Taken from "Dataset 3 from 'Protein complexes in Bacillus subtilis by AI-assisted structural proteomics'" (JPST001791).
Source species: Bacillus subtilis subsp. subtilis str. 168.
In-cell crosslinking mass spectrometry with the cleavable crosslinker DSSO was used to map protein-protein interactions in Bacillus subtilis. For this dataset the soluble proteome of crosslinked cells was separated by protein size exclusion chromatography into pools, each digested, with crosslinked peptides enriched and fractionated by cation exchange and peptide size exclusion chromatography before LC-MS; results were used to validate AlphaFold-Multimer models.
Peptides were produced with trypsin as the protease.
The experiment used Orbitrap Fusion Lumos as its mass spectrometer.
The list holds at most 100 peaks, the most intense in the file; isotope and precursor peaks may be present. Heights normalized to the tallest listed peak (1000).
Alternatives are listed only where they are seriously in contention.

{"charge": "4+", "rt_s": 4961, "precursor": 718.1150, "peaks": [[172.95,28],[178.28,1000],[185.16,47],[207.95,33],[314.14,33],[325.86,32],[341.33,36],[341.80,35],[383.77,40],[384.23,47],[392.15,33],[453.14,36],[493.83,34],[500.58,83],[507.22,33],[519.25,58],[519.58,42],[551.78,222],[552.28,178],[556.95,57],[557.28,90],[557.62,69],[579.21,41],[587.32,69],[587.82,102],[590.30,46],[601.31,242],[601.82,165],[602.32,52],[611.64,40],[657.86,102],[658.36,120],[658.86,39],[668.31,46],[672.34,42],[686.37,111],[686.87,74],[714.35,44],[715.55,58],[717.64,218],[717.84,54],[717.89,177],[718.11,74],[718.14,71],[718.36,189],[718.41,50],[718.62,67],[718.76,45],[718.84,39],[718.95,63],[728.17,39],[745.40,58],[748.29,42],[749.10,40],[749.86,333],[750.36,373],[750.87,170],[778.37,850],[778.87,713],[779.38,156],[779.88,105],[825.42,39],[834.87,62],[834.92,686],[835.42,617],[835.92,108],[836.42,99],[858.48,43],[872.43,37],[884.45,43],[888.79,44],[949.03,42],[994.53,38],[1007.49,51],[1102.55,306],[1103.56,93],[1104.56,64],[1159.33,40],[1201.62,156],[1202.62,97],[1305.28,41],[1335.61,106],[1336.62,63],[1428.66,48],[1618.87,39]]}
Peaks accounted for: 519.25 is y13^3 | 519.58 is y13^3+i | 551.78 is b10^2 | 552.28 is b10^2+i | 556.95 is y14^3 | 557.28 is y14^3+i | 557.62 is y14^3+2i | 601.31 is b11^2 | 601.82 is b11^2+i | 602.32 is b11^2+2i | 657.86 is b12^2 | 658.36 is b12^2+i | 658.86 is b12^2+2i | 686.37 is b13^2 | 686.87 is b13^2+i | 718.11 is precursor^4 | 718.36 is precursor^4+i | 718.62 is precursor^4+2i | 745.40 is b7 | 749.86 is y12^2 | 750.36 is y12^2+i | 750.87 is y12^2+2i | 778.37 is y13^2 | 778.87 is y13^2+i | 779.38 is y13^2+2i | 779.88 is y13^2+3i | 825.42 is y6-H2O | 834.92 is y14^2 | 835.42 is y14^2+i | 835.92 is y14^2+2i | 836.42 is y14^2+3i | 858.48 is b8 | 884.45 is y15^2 | 1102.55 is b10 | 1103.56 is b10+i | 1104.56 is b10+2i | 1201.62 is b11 | 1202.62 is b11+i
Putative peptide: AGALREFLDEVLGPNDDITRFEYTK
Chance of being right: 90%
Modifications: none
Calculated monoisotopic mass: 2868.4294 Da
Mass error: +0.5 ppm
Bonds covered: 6 of 24
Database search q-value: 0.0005
Organism: Bacillus subtilis
Precursor neutral mass: 2868.431 Da
Residues whose order the peaks leave open: A1-F7, D9-E10, P14-K25